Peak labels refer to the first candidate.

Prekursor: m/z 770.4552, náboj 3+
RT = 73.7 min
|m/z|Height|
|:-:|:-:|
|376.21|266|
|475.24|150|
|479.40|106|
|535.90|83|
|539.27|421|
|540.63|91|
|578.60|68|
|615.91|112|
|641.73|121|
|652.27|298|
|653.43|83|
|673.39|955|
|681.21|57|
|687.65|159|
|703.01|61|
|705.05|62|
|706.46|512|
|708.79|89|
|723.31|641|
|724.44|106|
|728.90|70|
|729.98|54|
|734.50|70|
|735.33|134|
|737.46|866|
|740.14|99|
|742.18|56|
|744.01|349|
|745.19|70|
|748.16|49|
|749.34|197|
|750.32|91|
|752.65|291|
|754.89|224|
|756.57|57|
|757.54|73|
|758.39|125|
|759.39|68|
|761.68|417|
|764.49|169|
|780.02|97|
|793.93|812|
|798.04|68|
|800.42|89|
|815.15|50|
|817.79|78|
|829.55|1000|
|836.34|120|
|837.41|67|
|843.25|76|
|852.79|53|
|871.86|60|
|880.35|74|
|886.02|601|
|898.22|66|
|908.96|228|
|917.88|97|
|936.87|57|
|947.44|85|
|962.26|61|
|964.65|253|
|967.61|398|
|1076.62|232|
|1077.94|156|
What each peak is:
829.55: b10++
673.39: b7++
737.46: b8++
793.93: b9++
723.31: y4
886.02: b11++
539.27: y2
967.61: b12++
652.27: y3
376.21: y1
964.65: y6
764.49: precursor-H2O+++
836.34: y5
615.91: b6++
479.40: b4++
724.44: y4 isotope
540.63: y7++
800.42: a3
653.43: y3 isotope
535.90: b5++
837.41: y5 isotope
Plausible peptides:
  [TMT6plex]-LK[TMT6plex]QELC[Carbamidomethyl]DQIAIYK[TMT6plex]: 99%
Chemical formula: C96[13C]12H180N21[15N]3O28S | Calculated mass: 2308.3433 Da | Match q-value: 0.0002 | Protein: ATP-dependent RNA helicase DDX24 (Ddx24, Q9ESV0) | Position in protein: 369-381 | Stretches of unproven order: L1-E4

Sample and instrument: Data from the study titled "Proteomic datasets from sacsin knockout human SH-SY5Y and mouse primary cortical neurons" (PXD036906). Organism: Mus musculus. Lysates acetone precipitated, reduced, alkylated, trypsin digested, TMT labelled and mixed, high pH reversed-phase fractionated into 24 concatenated fractions; nanoLC C18 on Orbitrap Fusion Lumos in SPS-MS3 mode. The proteins were cleaved with trypsin. Fragmentation was done with CID. The fragment scans are low resolution (about ±0.5 m/z).